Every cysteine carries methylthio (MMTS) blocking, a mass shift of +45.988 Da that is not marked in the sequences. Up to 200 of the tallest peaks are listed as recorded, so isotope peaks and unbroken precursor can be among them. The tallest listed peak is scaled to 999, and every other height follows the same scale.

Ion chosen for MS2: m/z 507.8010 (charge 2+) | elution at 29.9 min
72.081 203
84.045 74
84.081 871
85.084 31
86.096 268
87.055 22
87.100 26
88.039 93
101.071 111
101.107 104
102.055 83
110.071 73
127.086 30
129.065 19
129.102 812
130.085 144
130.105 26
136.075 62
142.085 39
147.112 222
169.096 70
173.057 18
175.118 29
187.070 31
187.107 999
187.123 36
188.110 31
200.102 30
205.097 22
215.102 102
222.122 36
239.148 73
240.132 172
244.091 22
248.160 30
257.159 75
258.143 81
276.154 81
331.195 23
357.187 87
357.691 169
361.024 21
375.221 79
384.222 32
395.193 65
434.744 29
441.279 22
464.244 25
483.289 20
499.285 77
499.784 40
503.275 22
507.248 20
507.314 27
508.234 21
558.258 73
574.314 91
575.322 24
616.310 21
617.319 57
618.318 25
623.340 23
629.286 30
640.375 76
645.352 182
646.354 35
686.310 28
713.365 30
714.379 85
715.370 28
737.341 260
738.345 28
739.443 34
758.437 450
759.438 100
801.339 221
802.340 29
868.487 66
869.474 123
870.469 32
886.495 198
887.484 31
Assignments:
immonium K-17 84.08
y1-18 129.10
y7 758.44
immonium L/I 86.10
y1 147.11
immonium V 72.08
y8 886.50
y6 645.35
b2-17 240.13
y1-17 130.09
y8-17 869.47
immonium Q 101.07
a1 101.11
y7 iso1 759.44
y5 574.31
immonium E 102.06
y2-18 258.14
y2 276.15
y3 375.22
precursor-17(2+) 499.29
b6 640.38
b2 257.16
immonium E-18 84.05
b2-18 239.15
b8 868.49
precursor-17(2+) iso1 499.78
y6 iso1 646.35
b7 739.44
internal QLAA 384.22
immonium K-17 iso1 85.08
b8(2+) 434.74
y1-18 iso1 130.11
immonium L/I iso1 87.10
y5 iso1 575.32
b4 441.28
y4 503.28
Putative IDs:
  KQLAAQVEK, confident
Mods: none
Mass error: +0.5 ppm
Cleavages seen: 8 of 8
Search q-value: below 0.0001
Protein: Processing of GAS1 and ALP protein 2 (PGA2, P53903)
Residues: 48-56
Organism: Saccharomyces cerevisiae

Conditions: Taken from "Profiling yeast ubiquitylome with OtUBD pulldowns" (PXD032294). Sampled organism(s): Saccharomyces cerevisiae. Experimental condition: material: whole cell lysate, affinity pulldown eluate; medium: YPD; time: mid-exponential phase. Protease for the digest: trypsin. The measurements were made on Q Exactive.